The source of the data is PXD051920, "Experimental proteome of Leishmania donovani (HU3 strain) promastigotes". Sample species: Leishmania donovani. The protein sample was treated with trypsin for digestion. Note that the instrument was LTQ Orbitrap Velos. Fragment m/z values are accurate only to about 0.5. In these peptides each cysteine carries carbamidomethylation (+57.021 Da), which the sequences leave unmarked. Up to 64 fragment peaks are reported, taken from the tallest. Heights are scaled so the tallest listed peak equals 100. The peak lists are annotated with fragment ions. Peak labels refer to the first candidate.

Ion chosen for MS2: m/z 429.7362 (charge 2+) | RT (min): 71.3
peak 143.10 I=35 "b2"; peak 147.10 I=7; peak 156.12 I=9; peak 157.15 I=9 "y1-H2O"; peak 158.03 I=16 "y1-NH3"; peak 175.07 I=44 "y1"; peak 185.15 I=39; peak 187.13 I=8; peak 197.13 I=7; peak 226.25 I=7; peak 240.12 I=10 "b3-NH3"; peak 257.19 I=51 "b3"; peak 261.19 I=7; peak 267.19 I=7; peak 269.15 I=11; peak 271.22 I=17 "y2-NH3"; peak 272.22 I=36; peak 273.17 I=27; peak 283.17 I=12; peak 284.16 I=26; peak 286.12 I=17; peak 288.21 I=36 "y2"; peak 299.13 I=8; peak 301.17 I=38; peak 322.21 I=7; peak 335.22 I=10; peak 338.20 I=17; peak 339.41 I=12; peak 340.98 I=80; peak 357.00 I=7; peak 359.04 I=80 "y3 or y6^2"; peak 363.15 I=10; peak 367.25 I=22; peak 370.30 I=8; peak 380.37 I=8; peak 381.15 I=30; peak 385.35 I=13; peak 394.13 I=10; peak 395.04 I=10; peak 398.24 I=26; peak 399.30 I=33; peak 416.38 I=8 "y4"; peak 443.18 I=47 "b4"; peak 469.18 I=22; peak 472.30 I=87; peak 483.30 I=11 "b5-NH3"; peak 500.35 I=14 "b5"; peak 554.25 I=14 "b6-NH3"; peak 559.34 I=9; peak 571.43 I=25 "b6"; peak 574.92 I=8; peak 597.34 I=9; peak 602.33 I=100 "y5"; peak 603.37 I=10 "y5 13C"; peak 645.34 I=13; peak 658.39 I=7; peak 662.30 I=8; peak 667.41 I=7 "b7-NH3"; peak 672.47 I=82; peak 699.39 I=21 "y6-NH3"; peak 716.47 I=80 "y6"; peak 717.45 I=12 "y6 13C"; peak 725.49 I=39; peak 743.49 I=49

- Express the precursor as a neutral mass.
  857.458 Da [(m/z − 1.00728) × 2].

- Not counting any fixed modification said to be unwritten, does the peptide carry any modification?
  No reportable modification.

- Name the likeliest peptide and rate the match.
  AANWGALR - 0.99

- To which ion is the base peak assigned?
  m/z 602.33 = y5; the last 5 residues (WGALR), charge 1+.

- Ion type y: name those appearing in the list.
  y1, y2, y4, y5 and y6.

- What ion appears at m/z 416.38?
  The annotation at m/z 416.38 is y4, which stands for the last 4 residues (GALR), charge 1+.